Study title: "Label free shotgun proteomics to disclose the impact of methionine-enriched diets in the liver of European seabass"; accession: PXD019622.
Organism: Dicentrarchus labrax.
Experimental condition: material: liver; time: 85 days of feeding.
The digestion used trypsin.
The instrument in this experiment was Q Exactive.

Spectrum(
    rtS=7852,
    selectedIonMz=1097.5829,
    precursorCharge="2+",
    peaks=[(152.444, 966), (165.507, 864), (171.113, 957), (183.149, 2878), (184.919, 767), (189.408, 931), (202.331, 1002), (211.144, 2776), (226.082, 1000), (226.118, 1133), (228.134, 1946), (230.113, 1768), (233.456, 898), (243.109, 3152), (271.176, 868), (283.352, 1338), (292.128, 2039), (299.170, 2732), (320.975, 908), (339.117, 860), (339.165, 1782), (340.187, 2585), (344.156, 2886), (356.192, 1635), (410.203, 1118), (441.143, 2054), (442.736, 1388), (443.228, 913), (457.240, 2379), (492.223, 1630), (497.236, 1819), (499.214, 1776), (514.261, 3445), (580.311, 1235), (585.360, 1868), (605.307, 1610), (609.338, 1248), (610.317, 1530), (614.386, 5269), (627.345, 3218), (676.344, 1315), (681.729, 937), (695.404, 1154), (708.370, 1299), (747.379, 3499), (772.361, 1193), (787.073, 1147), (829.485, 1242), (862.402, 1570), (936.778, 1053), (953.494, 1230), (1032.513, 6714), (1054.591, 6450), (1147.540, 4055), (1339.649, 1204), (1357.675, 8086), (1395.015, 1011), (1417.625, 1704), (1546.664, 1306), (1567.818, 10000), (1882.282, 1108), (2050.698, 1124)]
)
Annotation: 492.22 -> y4 | 605.31 -> y5 +L | 676.34 -> y6 +A | 747.38 -> y7 +A | 862.40 -> y8 +D | 1032.51 -> y10 +GI | 1147.54 -> y11 +D | 1357.68 -> y13 +PL | 1567.82 -> y15 +PL | 171.11 -> b2 +AV | 514.26 -> b5 +TQN | 627.35 -> b6 +L | 953.49 -> y18-NH3²⁺ | 497.24 -> b5-NH3 | 609.34 -> b6-H2O | 610.32 -> b6-NH3 | 183.15 -> int LP-CO | 211.14 -> int LP | 228.13 -> int NL | 230.11 -> int TQ | 243.11 -> int QN | 344.16 -> int TQN | 356.19 -> int QNL | 457.24 -> int TQNL
Proposed sequence: AVTQNLPLPLDGIDAALC[Carbamidomethyl]NAK, probability 99%
Modifications: carbamidomethylation on C18; Molecular formula: C95H160N26O31S; Calculated mass: 2193.1464 Da; Share of listed intensity explained: 55%; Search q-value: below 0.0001; Residues whose order the peaks leave open: A1-V2, T3-N5, P7-L8, P9-L10, G12-I13, C18-K21